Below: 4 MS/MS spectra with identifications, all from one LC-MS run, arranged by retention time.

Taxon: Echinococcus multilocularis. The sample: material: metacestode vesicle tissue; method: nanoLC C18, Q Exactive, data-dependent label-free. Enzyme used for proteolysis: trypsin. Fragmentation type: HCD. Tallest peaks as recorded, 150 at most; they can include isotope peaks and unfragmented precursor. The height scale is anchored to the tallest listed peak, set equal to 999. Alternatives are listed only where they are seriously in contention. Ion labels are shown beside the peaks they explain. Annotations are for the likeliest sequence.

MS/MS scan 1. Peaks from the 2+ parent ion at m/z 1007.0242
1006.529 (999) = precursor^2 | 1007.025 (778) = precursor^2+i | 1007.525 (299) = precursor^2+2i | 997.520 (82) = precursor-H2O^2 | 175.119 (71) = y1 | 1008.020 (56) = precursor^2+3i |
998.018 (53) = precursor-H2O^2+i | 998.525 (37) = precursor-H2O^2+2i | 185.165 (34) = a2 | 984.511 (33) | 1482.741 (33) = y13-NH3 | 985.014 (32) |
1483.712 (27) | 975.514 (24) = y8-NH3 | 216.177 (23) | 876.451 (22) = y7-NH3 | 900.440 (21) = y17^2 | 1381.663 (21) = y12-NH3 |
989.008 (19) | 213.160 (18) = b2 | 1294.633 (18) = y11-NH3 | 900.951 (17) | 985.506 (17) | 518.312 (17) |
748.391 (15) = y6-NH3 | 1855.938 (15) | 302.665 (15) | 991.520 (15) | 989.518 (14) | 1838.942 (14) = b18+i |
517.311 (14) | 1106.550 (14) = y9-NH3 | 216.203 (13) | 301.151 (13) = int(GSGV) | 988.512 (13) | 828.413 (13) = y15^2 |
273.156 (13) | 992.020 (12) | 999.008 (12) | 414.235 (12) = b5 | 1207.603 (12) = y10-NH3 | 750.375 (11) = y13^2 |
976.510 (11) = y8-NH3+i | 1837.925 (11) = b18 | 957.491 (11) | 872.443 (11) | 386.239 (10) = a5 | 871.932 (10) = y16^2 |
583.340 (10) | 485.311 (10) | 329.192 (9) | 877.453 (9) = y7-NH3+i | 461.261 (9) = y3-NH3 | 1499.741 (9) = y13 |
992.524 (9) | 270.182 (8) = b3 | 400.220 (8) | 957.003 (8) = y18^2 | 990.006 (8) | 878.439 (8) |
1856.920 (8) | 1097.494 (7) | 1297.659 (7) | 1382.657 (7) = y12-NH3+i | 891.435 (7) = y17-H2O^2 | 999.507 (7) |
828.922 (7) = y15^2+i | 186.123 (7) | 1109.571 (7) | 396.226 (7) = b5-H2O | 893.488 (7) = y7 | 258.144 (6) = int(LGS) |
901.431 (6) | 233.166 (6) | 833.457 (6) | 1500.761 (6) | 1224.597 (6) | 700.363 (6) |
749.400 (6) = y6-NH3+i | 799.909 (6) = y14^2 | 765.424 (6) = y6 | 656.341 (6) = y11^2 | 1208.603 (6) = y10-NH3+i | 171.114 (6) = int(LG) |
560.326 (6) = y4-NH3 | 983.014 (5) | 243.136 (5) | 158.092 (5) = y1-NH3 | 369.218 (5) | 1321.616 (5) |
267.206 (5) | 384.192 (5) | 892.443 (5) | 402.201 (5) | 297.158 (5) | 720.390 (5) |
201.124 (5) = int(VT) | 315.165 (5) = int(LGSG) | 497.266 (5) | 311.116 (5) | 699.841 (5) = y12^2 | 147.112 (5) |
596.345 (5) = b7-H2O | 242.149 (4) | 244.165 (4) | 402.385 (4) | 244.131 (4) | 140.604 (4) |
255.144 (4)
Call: VLGSGVTSSTMVQGMVFRR at M+1 [0.99]
Modified residues: none; Theoretical neutral mass: 2011.0343 Da; Bond coverage: 11 of 18; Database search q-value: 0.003; Organism: Echinococcus multilocularis; Precursor neutral mass: 2012.034 Da (M+1 peak)

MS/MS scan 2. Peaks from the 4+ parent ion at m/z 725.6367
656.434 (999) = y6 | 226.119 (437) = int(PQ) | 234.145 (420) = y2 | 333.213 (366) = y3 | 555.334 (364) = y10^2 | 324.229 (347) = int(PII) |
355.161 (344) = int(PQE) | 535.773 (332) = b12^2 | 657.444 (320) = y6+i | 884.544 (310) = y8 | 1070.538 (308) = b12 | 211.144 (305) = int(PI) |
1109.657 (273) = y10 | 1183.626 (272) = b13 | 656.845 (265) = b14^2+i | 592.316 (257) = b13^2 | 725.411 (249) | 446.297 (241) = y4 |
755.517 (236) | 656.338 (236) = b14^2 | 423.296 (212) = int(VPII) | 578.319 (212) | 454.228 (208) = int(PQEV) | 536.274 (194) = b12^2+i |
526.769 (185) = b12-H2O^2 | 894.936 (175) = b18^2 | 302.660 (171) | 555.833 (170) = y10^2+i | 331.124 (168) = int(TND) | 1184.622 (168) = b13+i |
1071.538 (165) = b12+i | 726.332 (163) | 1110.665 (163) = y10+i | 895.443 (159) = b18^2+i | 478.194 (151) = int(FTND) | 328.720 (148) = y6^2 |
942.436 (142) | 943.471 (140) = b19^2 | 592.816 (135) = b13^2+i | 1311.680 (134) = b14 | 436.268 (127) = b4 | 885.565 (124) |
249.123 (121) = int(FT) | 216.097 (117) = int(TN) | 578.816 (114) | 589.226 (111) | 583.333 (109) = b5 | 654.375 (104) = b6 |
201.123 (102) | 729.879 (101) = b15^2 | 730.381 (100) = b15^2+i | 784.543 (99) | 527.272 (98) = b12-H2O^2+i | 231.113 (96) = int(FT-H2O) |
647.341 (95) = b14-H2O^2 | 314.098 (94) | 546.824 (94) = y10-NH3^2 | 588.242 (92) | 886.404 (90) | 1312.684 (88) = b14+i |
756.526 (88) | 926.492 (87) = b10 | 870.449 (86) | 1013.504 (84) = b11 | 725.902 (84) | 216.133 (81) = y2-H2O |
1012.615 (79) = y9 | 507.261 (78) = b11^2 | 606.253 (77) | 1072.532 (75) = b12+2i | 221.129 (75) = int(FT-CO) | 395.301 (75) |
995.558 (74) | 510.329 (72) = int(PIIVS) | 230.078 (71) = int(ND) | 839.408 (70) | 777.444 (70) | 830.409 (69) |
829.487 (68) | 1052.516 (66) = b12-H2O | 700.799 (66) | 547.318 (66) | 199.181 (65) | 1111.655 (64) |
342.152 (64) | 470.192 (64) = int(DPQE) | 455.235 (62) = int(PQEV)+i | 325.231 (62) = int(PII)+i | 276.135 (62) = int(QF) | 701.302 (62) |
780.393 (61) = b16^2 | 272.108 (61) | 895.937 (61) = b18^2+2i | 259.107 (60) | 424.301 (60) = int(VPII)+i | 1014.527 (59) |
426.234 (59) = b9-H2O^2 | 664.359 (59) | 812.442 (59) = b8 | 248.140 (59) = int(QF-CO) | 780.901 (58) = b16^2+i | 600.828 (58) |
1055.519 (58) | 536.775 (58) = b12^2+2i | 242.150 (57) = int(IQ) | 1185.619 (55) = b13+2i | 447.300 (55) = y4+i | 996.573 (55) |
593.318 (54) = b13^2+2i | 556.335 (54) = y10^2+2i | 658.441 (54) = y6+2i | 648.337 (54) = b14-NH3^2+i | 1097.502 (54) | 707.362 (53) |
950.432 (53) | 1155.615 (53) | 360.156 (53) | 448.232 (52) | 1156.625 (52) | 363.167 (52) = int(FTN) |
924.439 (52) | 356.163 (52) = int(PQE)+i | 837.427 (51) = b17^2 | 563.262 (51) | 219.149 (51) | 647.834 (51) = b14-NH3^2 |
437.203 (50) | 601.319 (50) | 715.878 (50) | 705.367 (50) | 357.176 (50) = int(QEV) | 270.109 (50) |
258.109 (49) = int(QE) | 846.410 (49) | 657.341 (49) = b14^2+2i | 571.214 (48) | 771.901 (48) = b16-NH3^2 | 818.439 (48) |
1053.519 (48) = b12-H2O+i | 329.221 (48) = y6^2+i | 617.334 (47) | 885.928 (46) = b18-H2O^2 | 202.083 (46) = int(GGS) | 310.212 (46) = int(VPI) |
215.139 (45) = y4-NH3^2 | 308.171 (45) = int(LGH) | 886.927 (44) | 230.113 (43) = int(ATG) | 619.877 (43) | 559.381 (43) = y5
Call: KLGHFATGGGSGIQFTNDPQEVPIIVSK at M+2 [0.99]
Modified residues: none; Theoretical neutral mass: 2896.5083 Da; Bond coverage: 20 of 27; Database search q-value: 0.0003; Organism: Echinococcus multilocularis; Precursor neutral mass: 2898.518 Da (M+2 peak)

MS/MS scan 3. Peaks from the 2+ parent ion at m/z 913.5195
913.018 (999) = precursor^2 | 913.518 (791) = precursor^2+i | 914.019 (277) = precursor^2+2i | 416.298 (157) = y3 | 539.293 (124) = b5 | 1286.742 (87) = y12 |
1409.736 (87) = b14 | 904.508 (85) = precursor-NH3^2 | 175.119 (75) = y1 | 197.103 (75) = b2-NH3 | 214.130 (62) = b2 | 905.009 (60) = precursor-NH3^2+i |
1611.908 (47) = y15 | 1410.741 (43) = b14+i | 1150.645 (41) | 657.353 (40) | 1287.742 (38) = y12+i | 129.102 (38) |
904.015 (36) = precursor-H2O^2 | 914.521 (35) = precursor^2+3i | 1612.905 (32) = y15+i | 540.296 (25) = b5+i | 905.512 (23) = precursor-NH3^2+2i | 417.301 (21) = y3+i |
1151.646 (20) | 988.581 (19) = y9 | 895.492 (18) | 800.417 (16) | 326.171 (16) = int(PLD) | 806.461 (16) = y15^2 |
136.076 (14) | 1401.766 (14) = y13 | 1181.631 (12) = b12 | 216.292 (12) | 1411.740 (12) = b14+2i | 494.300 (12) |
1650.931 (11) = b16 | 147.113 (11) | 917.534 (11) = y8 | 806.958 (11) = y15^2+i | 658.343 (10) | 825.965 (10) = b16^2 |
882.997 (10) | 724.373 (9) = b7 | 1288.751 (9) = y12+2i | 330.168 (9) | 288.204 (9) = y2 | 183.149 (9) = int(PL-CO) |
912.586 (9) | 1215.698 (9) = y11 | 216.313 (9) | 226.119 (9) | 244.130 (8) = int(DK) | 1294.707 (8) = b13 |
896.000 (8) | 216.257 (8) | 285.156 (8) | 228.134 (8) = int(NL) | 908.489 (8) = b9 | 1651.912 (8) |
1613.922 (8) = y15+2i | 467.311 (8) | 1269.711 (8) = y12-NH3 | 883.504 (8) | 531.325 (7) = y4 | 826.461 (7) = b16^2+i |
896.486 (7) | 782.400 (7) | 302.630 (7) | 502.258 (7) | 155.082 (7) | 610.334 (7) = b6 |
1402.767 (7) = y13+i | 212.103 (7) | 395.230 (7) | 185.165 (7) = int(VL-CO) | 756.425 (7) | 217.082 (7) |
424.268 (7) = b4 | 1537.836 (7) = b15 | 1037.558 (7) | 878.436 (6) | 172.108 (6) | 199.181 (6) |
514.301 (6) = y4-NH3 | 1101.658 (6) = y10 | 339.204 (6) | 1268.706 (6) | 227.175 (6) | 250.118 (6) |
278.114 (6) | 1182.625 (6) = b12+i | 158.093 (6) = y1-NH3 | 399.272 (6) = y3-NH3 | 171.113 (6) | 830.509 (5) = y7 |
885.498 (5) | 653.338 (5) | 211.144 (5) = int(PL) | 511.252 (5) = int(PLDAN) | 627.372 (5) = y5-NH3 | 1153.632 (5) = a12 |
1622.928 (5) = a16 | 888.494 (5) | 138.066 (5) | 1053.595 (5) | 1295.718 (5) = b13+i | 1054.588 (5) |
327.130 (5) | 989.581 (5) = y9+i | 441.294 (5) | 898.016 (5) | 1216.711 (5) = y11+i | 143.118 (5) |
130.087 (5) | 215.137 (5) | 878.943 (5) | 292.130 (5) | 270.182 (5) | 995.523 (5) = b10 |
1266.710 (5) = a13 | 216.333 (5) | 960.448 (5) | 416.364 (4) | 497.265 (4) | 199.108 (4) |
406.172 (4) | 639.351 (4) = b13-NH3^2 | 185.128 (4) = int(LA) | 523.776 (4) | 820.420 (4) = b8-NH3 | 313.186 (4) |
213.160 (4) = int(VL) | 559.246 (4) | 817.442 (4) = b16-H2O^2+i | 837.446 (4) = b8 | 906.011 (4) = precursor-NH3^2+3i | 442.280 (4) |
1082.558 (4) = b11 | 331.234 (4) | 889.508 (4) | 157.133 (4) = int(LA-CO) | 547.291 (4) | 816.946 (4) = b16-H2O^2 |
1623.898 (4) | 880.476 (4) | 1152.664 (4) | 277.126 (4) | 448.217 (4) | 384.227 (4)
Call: GRPLDANLASSVLDKLR at M+1 [0.99]
Modified residues: none; Theoretical neutral mass: 1824.0217 Da; Bond coverage: 14 of 16; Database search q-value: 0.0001; Organism: Echinococcus multilocularis; Precursor neutral mass: 1825.024 Da (M+1 peak)

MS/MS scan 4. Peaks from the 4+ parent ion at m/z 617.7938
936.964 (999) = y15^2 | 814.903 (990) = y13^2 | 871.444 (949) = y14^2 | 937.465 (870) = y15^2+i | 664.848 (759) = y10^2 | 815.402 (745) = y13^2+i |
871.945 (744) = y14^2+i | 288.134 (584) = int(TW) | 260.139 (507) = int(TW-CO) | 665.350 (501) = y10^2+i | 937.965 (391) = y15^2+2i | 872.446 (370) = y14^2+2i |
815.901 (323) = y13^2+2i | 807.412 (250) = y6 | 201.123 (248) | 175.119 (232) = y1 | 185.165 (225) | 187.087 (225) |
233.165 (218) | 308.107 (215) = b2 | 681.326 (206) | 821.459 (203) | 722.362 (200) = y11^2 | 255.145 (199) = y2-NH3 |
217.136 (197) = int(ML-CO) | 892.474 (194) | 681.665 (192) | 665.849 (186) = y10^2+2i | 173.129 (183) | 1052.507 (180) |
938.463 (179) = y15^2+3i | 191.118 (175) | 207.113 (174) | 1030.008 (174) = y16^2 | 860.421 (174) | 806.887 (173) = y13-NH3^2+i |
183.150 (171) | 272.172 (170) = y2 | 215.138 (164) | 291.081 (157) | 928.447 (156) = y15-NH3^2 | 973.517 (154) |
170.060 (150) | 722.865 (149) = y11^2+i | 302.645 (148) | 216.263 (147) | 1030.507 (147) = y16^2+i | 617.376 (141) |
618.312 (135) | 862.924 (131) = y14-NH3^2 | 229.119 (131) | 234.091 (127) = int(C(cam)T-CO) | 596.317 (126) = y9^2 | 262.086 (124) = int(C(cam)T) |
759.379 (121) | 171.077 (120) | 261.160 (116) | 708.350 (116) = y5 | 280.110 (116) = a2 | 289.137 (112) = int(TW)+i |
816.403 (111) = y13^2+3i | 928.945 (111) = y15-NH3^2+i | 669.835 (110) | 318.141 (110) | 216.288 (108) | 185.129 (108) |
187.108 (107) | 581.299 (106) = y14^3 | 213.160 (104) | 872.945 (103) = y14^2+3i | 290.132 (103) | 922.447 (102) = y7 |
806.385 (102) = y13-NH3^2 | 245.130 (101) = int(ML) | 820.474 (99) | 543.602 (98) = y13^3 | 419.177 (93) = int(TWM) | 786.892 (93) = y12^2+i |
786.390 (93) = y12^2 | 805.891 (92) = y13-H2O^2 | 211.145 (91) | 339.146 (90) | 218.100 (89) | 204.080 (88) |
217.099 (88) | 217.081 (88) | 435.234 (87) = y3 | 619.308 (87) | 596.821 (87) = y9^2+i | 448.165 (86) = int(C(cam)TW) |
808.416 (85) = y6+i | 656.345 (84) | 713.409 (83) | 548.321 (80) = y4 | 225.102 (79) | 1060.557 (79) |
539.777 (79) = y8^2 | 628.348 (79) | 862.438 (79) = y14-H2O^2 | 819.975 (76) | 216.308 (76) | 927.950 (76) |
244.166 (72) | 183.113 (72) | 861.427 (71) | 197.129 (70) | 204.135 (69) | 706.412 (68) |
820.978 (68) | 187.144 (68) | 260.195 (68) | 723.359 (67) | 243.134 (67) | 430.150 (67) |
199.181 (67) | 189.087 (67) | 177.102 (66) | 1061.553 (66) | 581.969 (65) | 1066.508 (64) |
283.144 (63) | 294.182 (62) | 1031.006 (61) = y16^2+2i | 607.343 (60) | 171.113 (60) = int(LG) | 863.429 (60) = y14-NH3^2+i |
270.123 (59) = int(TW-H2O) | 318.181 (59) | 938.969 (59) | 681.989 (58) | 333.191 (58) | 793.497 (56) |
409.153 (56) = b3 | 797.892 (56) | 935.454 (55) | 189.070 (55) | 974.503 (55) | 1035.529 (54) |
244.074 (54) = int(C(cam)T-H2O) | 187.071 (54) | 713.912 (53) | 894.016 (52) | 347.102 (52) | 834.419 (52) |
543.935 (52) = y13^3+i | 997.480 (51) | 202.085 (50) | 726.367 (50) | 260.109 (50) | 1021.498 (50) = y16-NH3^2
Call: FC(cam)TWMLGQDHIRDVC(cam)LYPR at M+1 [0.99]
Modified residues: carbamidomethylation on C2 and carbamidomethylation on C15; Theoretical neutral mass: 2466.1395 Da; Bond coverage: 17 of 18; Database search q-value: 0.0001; Precursor neutral mass: 2467.146 Da (M+1 peak)